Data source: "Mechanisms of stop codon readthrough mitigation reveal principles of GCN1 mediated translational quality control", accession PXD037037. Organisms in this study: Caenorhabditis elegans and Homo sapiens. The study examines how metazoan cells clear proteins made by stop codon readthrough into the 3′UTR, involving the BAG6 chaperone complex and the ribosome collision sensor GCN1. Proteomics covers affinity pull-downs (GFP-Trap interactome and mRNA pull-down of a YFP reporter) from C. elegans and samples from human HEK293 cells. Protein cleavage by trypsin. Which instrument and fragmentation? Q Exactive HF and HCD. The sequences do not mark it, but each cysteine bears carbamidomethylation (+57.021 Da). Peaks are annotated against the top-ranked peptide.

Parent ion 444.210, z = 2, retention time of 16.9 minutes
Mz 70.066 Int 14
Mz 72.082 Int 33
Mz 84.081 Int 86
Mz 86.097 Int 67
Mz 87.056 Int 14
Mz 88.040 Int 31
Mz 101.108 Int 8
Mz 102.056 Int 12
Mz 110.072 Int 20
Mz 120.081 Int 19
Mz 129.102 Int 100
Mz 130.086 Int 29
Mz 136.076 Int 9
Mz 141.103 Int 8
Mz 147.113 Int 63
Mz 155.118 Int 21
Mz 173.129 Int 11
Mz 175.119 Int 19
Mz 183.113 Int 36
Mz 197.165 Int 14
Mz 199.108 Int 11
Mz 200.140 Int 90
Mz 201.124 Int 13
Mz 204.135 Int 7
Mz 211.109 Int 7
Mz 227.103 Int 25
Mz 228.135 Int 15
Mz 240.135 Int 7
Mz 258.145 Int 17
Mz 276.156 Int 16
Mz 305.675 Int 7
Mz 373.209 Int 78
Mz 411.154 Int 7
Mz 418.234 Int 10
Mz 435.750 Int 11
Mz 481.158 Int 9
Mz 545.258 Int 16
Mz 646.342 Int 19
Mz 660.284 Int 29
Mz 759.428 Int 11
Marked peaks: 147.113 -> y1 +K; 276.156 -> y2 +E; 373.209 -> y3 +P; 545.258 -> y5 +GD; 660.284 -> y6 +D; 228.135 -> b2 +NL; 129.102 -> y1-H2O; 130.086 -> y1-NH3; 258.145 -> y2-H2O; 211.109 -> b2-NH3; 87.056 -> a1; 200.140 -> a2; 199.108 -> int(PE-CO); 227.103 -> int(PE); 70.066 -> imm. P; 84.081 -> imm. K-NH3; 86.097 -> imm. L/I; 88.040 -> imm. D; 101.108 -> imm. K; 102.056 -> imm. E
Best match: NLDGDPEK - 0.99
Matched intensity: 71%
Bond coverage: 5 of 7
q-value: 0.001
Source protein: J domain-containing protein (dnj-14, E5QCE7)
Protein's organism: Caenorhabditis elegans
Neutral mass: 886.405 Da
Order not fixed by the main ion series: N1-L2, G4-D5